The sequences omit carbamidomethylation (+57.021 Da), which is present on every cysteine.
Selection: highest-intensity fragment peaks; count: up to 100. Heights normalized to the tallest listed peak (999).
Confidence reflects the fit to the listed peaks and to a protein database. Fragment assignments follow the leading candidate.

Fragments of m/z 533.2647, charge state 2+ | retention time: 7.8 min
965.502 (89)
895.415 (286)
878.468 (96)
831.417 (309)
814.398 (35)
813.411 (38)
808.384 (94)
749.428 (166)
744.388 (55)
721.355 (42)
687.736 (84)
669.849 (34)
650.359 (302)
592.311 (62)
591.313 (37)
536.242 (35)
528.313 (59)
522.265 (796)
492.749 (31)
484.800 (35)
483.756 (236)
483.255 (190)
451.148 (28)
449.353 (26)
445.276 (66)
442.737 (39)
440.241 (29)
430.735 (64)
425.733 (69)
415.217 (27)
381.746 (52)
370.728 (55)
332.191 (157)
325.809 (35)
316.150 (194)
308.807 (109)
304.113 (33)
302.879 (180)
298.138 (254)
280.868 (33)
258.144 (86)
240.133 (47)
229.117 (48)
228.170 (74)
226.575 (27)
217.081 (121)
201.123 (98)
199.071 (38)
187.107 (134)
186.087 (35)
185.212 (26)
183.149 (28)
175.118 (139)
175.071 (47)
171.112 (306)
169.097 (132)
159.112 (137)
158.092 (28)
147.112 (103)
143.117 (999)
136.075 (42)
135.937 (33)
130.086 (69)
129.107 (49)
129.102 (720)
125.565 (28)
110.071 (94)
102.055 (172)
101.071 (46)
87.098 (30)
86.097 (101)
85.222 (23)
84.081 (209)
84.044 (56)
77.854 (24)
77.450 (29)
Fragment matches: 147.112 is y1; 332.191 is y3; 445.276 is y4; 592.311 is y5; 721.355 is y6; 808.384 is y7; 895.415 is y8; 171.112 is b2; 258.144 is b3; 129.102 is y1-H2O; 130.086 is y1-NH3; 528.313 is y5-CH4SO; 744.388 is y7-CH4SO; 831.417 is y8-CH4SO; 240.133 is b3-H2O; 143.117 is a2; 304.113 is SSQ[+0.9840] internal; 451.148 is SSQ[+0.9840]M[+15.9949] internal; 84.044 is imm(Q-NH3); 84.081 is imm(K-NH3); 86.097 is imm(L/I); 101.071 is imm(Q)
Interpretation: AVSSQ[+0.9840]M[+15.9949]IGQK
Assignment confidence: very high, 99%
PTMs: deamidation on Q5 and oxidation on M6 | Elemental formula: C43H76N12O17S | Calculated mass: 1064.5172 Da | Precursor mass error: -2.2 ppm | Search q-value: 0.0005 | From protein: Succinate--CoA ligase [ADP-forming] subunit beta, mitochondrial (Sucla2, Q9Z2I9) | Residues: 130-139 | Species: Mus musculus

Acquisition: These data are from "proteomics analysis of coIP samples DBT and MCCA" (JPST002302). The sample was taken from Mus musculus. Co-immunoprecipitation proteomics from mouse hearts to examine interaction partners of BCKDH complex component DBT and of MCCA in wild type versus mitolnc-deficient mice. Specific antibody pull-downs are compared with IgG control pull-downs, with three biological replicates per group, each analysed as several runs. Sample details: genotype: wild type; treatment: anti-DBT antibody pull-down. Digestion protease: trypsin. Spectra were recorded on Q Exactive using HCD fragmentation.